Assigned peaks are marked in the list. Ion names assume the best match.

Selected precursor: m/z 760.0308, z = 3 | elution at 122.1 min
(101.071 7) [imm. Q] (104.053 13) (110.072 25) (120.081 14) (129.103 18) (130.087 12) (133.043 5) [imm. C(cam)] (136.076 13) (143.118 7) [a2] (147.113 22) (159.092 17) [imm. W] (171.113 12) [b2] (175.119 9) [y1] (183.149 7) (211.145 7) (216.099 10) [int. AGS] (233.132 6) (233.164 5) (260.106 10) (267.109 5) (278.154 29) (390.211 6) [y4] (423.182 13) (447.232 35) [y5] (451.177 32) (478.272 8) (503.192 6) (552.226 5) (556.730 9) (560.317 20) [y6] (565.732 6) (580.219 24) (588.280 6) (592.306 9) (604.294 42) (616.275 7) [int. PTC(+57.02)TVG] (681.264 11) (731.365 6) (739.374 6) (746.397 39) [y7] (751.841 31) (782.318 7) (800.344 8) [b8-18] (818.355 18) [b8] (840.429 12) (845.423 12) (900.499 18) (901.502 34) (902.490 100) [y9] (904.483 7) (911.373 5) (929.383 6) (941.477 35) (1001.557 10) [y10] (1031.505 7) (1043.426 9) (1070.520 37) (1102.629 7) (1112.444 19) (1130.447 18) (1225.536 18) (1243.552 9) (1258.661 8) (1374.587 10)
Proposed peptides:
1. VASEESSQPTC(+57.02)TVGVWIGAGSR | fairly high, 90%
Theoretical neutral mass: 2277.0696 Da
Share of listed intensity explained: 31%
Bond coverage: 9 of 21

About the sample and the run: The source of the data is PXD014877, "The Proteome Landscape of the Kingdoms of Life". Sample details: organism: Gallus gallus; fraction: high-pH fraction 7. Proteins were proteolysed with trypsin. Acquired on Q Exactive with HCD.